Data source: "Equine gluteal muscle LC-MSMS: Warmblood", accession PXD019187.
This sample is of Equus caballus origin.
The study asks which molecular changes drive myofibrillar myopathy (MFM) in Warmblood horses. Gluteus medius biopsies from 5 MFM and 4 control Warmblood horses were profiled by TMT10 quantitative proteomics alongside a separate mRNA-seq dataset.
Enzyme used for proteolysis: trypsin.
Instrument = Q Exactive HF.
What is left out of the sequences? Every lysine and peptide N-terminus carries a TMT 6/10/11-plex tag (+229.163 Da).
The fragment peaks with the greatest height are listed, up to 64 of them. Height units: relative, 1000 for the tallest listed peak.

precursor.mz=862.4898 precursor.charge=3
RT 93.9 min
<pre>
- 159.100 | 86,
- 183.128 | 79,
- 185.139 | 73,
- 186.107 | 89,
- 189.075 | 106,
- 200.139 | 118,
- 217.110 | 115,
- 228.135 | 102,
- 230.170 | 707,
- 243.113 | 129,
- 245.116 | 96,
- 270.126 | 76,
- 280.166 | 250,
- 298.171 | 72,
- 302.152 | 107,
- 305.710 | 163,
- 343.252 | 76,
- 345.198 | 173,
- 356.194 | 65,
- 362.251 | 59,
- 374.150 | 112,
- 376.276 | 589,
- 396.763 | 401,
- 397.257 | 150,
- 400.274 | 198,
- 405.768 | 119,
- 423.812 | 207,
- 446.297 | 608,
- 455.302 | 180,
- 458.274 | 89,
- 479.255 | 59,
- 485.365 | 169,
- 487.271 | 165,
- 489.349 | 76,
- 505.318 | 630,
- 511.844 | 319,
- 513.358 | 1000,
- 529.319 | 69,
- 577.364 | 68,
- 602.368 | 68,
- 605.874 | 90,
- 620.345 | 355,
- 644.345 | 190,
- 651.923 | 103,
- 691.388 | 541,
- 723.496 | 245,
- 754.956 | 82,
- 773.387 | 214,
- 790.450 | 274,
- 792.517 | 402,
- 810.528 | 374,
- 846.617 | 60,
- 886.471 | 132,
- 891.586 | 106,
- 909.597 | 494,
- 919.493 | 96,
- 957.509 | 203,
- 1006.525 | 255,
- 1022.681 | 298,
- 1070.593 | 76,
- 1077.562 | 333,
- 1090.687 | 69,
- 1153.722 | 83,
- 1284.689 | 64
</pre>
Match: LGIPISVLMGANIASEVADEK [high, 99%]
PTMs: only the fixed ones; Calculated monoisotopic mass: 2584.4552 Da; Explained intensity: 64%; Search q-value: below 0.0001; Source protein: Glycerol-3-phosphate dehydrogenase [NAD(+)] (GPD1, A0A3Q2HV72); Protein positions: 140-160; Organism: Equus caballus; Observed mass: 2584.448 Da
Peak identities: 376.276: y1; 505.318: y2; 620.345: y3; 691.388: y4; 790.450: y5; 919.493: y6; 1006.525: y7; 1077.562: y8; 343.252: b1; 400.274: b2; 513.358: b3; 723.496: b5; 810.528: b6; 909.597: b7; 1022.681: b8; 1153.722: b9; 773.387: y13-H2O^2+; 792.517: b6-H2O; 891.586: b7-H2O; 485.365: a3; 200.139: NI-CO internal; 228.135: NI internal; 243.113: GAN internal; 280.166: PIS-H2O internal; 298.171: PIS internal; 302.152: LMG internal; 356.194: GANI internal; 374.150: MGAN internal; 230.170: cleaved tag
Probably co-isolated: DLADELALVDVIEDKLK, charge 3, m/z 862.84; its peaks: 458.274: b2; 529.319: b3; 644.345: b4; 846.617: y3; 886.471: b6; 957.509: b7; 1070.593: b8; 1090.687: y5; 1284.689: b10